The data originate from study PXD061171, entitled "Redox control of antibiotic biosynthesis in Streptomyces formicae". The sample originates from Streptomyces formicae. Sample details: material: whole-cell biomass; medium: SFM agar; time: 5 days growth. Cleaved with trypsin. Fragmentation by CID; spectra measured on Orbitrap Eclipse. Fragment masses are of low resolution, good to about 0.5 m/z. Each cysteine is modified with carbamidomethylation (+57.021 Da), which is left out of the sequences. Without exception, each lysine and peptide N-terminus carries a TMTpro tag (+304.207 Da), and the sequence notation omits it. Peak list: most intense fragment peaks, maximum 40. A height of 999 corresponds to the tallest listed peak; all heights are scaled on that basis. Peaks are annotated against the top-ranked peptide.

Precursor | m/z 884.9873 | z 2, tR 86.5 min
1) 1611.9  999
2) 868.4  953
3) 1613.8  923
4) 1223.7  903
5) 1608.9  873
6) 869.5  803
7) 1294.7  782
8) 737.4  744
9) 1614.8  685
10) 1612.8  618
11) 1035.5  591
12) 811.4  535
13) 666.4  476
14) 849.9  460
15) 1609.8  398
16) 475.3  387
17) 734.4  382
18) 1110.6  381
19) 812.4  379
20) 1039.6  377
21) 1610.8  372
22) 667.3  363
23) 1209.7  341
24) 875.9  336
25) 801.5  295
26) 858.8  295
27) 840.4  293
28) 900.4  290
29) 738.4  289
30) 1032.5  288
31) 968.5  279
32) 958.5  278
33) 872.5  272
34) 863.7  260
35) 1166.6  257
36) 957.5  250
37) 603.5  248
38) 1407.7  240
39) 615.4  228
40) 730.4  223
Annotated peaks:
1223.7	y13
1294.7	y14
1035.5	y11
475.3	b2
734.4	b5
1110.6	b9
1039.6	b8
1209.7	b10
875.9	precursor-H2O^2
801.5	y9
968.5	b7
872.5	y10
1166.6	y12
603.5	b4
1407.7	y15
730.4	y8
Rank 1: GLAGMYAAAVTGIGGR, probability 0.99
Precursor error: -1.5 ppm
Intensity explained: 34%
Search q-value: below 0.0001
Protein: Putative esterase (KY5_2483, A0A291Q6Z8)
Location: 269-284
Protein's organism: Streptomyces formicae
Observed mass: 1767.960 Da